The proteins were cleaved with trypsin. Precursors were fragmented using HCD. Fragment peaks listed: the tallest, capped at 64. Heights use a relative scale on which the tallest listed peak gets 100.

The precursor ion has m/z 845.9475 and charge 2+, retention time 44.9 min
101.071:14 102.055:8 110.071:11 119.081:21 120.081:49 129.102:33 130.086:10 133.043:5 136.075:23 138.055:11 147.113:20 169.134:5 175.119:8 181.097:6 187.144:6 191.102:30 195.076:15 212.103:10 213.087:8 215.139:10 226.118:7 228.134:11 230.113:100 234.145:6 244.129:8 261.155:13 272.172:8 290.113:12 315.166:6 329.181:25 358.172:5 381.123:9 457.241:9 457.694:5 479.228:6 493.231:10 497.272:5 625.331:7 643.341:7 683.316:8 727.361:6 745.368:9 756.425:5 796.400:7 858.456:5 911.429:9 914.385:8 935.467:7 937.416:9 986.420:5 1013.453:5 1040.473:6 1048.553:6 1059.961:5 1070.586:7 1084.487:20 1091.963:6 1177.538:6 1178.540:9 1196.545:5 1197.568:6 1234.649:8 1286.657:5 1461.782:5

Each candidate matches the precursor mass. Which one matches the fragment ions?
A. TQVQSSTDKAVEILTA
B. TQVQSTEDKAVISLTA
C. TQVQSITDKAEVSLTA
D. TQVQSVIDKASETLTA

Candidate D. b and y ions matched: 6 for A, 6 for B, 6 for C and 12 for D.

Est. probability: 0.99
Matched peaks: 101.071 immonium Q, 102.055 immonium E, 191.102 y2, 212.103 b2-H2O, 213.087 b2-NH3, 230.113 b2, 315.166 internal VQS, 329.181 b3, 457.241 b4, 625.331 b6-H2O, 643.341 b6, 756.425 b7, 935.467 y9, 1048.553 y10, 1070.586 b10, 1234.649 y12, 1286.657 b12, 1461.782 y14